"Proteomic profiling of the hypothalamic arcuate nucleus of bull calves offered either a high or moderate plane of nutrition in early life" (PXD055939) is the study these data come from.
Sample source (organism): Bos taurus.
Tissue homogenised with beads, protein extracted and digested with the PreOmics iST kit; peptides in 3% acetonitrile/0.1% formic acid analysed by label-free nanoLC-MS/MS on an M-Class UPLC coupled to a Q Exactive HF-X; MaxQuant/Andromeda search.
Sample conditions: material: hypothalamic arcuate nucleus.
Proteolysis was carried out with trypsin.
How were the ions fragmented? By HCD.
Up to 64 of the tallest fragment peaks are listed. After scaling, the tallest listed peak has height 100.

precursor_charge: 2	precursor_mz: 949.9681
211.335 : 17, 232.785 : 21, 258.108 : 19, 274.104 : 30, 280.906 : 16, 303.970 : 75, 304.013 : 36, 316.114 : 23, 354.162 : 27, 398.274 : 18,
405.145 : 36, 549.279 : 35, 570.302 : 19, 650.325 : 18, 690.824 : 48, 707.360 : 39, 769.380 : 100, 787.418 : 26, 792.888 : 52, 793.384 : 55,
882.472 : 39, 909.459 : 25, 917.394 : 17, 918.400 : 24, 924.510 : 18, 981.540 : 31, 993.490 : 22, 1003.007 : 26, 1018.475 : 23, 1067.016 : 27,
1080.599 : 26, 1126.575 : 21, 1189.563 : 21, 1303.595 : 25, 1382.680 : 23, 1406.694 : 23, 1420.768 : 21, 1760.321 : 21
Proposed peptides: {"DSAMIDDAVVIPSHQVTT": "fairly confident"}
Modifications: none | Chemical formula: C80H131N21O30S | Intensity explained: 30% | Bond coverage: 6 of 17 | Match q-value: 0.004 | From protein: Ankyrin 2 (ANK2, A0AAA9T728) | Organism: Bos taurus | Specificity: one end was not made by the enzyme | Order not fixed by the main ion series: D1-A3, I5-A8, P12-T18
Assignments: 274.104 b3, 405.145 b4, 549.279 PSHQV internal, 650.325 PSHQVT internal, 769.380 y7, 882.472 y8, 918.400 b9, 981.540 y9, 1080.599 y10